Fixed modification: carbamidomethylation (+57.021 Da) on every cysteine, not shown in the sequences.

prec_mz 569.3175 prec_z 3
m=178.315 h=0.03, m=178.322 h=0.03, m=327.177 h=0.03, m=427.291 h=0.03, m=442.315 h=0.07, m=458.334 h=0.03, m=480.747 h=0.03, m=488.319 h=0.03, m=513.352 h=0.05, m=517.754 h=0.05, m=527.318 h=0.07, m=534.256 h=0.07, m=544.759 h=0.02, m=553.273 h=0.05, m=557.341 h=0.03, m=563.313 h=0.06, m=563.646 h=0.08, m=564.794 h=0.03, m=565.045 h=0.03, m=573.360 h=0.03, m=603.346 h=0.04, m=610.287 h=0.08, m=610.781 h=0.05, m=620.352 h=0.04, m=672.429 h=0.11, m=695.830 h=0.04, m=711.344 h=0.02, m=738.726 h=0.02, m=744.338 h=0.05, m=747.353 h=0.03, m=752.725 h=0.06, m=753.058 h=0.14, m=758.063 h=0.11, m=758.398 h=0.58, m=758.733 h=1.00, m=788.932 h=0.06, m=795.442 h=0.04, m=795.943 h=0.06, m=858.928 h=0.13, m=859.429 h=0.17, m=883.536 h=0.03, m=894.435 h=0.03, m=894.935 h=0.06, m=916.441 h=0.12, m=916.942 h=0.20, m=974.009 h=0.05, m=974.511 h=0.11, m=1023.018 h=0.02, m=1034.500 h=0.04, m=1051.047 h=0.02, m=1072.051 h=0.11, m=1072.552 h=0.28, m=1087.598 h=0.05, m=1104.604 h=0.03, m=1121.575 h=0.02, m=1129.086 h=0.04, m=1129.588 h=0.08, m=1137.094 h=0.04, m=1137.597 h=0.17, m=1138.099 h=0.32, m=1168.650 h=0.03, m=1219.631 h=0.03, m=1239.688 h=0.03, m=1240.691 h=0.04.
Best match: QLTKDEILELYVNK - 0.90
Mods: none; Theoretical neutral mass: 1704.9298 Da; Explained intensity: 7%; Bonds covered: 4 of 13; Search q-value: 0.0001; Neutral mass: 1704.931 Da; Order taken from the database: Q1-K4, E6-E9, L10-N13
Peak assignments: {"488.319": "c4", "563.313": "precursor-H2O 3+", "563.646": "precursor-NH3 3+", "603.346": "c5", "620.352": "z5", "788.932": "c13 2+", "1087.598": "c9", "1104.604": "z9", "1219.631": "z10"}

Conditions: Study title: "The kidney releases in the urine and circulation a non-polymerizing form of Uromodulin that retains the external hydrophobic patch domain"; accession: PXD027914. Experimental condition: organism: Homo sapiens; method: Orbitrap Fusion Lumos, trypsin digest, EThcD. Enzymatic digestion was performed using trypsin. Fragmentation: EThcD.